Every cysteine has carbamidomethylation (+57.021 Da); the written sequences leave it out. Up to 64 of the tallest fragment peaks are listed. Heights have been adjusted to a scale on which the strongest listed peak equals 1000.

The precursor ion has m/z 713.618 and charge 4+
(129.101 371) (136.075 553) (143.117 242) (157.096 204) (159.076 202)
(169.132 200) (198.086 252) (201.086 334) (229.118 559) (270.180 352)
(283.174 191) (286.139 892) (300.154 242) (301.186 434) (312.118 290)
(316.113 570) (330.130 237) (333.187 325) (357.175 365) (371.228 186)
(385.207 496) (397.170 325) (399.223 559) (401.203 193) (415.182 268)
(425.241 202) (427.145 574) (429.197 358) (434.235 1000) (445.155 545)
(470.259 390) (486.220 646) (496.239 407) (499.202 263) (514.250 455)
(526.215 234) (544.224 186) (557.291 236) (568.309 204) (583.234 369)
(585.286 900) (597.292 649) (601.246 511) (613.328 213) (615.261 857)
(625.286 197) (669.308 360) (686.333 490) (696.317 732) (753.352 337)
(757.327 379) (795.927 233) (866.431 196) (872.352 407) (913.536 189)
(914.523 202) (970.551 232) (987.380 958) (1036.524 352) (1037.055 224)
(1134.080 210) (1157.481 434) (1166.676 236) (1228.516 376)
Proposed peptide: GTGIVSAPVPKKLLMMAGIDDCYTSAR (90%)
Elemental formula: C123H207N33O38S3
Bonds covered: 9 of 26
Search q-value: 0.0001
Taxon: Homo sapiens
Order taken from the database: G1-T2, G3-M16, G18-I19, S25-R27
Fragment annotation: {"434.235": "y(4)", "987.380": "y(8)", "286.139": "GID internal", "597.292": "y(5)", "136.075": "Imm-Y", "1157.481": "y(10)", "872.352": "y(7)", "757.327": "y(6)", "1228.516": "y(11)", "357.175": "AGID internal", "270.180": "GIV internal", "333.187": "y(3)", "198.086": "b(3)-H2O", "568.309": "b(7)-H2O", "159.076": "b(2)", "371.228": "TGIV internal"}

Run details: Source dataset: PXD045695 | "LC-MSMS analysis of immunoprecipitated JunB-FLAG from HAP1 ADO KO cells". The sample was taken from Homo sapiens. Experimental condition: strain: HAP1; material: cells; genotype: ADO knockout, transfected with JUNB-FLAG plasmid; health: chronic myelogenous leukemia derived cell line; treatment: non-targeting control siRNA; dose: 25 nM siRNA; medium: IMDM; extract: JUNB-FLAG immunoprecipitation (Flag-Trap), Arg-C digest. Tandem mass spectra were obtained on Orbitrap Eclipse by means of HCD fragmentation.